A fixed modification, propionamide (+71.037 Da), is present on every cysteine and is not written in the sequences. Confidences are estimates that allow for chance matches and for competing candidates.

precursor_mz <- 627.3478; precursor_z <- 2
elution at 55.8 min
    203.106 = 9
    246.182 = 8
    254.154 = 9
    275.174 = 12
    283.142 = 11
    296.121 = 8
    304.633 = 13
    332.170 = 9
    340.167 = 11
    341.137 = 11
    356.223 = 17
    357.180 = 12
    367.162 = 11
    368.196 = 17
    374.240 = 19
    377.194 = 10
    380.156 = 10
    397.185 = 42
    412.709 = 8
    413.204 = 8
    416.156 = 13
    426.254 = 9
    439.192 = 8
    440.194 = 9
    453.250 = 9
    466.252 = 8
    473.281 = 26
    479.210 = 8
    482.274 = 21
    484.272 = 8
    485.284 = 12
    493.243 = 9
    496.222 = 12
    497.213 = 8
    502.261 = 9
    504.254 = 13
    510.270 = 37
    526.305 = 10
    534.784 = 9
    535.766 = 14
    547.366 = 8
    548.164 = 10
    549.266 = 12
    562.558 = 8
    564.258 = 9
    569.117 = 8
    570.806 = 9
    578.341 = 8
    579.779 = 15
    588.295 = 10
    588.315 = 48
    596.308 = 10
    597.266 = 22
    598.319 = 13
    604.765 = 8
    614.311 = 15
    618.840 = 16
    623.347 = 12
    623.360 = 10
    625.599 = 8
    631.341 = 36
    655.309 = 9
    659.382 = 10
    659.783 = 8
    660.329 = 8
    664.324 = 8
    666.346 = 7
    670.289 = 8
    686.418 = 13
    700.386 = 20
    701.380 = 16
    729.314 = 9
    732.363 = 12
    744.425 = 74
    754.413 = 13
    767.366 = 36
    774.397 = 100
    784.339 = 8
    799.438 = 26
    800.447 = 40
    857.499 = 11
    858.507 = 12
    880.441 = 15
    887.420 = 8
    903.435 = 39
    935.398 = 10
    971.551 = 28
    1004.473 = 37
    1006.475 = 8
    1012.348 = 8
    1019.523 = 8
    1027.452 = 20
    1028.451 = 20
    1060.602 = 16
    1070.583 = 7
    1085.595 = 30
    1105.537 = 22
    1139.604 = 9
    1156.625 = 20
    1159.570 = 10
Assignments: 275.17 is y2, 283.14 is b3, 357.18 is int(QEV), 374.24 is y3, 380.16 is b4-NH3, 397.19 is b4, 482.27 is a5, 493.24 is b5-NH3, 510.27 is b5, 534.78 is y9-NH3(2+), 614.31 is y5-NH3, 618.84 is precursor-NH3(2+), 623.35 is b6, 631.34 is y5, 744.43 is y6, 857.50 is y7, 858.51 is y7 13C, 880.44 is b8, 971.55 is y8, 1085.60 is y9, 1139.60 is y10-NH3, 1156.63 is y10
Peptide call: PANNIIQEVQK
Estimated probability: 99%
Next best: none in contention
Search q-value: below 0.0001 | Source protein: Cholesterol transporter ABCA5 (ABCA5, Q8WWZ7) | Location: 587-597 | Measured neutral mass: 1252.681 Da | Cleavage: one end was not made by the enzyme | Order not fixed by the main ion series: Q7-E8, Q10-K11

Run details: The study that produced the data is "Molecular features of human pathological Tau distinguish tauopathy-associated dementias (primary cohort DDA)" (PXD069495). The sample was obtained from Homo sapiens. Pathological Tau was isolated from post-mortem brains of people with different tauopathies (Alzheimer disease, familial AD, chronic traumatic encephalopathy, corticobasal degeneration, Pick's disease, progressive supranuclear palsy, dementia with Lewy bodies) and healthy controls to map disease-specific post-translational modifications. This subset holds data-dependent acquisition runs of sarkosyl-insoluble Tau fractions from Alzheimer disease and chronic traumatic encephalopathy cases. Digestion enzyme: trypsin. Acquired on timsTOF Pro.